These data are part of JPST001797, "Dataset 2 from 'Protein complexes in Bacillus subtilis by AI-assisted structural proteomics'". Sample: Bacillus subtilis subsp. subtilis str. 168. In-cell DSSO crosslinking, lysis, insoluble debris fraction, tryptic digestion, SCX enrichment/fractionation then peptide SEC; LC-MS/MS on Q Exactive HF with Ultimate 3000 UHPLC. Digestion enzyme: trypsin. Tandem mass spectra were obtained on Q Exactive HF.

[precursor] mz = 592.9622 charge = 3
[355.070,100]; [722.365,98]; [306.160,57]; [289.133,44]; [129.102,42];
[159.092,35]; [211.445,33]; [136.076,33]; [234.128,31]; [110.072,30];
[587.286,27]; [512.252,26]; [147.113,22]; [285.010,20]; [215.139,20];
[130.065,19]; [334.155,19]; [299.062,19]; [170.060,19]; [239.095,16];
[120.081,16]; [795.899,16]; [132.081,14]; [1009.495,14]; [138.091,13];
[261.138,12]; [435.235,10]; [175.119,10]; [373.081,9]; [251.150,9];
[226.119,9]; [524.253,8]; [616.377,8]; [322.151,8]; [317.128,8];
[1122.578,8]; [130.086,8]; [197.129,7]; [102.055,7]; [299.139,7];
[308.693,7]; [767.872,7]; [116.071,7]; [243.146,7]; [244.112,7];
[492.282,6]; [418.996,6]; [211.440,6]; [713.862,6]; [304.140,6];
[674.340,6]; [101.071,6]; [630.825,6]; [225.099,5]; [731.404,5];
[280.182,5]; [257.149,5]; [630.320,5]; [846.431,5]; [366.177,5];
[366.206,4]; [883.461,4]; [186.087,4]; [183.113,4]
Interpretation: WFPSHLYDDGGINKK
Confidence: 99%
Mods: none
Chemical formula: C83H117N21O23
Share of listed intensity explained: 49%
Bonds covered: 10 of 14
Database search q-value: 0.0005
Measured neutral mass: 1775.865 Da
Identified fragments:
722.365 → y13 2+
306.160 → a2
129.102 → y1-H2O
159.092 → imm W
136.076 → imm Y
110.072 → imm H
587.286 → precursor-NH3 3+
147.113 → y1
334.155 → b2
120.081 → imm F
795.899 → y14 2+
1009.495 → y9
435.235 → int(PSHL)
251.150 → int(HL)
616.377 → y6
322.151 → int(PSH)
1122.578 → y10
130.086 → y1-NH3
308.693 → y6 2+
243.146 → int(NK)
304.140 → int(PSH-H2O)
630.825 → y11 2+ M+1
225.099 → int(SH)
731.404 → y7
280.182 → y5 2+
630.320 → y11 2+
846.431 → y8
366.206 → y7 2+